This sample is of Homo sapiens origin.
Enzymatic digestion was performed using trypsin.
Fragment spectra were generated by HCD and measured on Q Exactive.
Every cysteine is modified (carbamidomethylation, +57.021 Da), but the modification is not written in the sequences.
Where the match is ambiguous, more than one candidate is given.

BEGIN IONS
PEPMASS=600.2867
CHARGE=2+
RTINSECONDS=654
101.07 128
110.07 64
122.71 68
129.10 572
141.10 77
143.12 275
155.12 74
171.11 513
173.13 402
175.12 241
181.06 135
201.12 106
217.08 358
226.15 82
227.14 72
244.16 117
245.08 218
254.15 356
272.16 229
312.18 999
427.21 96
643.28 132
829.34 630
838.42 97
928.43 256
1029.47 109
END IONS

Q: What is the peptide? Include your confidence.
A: VATVADTDDHR 99%

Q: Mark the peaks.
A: 175.12 is y1, 312.18 is y2, 427.21 is y3, 643.28 is y5, 829.34 is y7, 1029.47 is y9, 171.11 is b2, 272.16 is b3, 254.15 is b3-H2O, 143.12 is a2, 244.16 is a3, 173.13 is int(TV-CO), 201.12 is int(TV), 217.08 is int(DT), 110.07 is imm(H)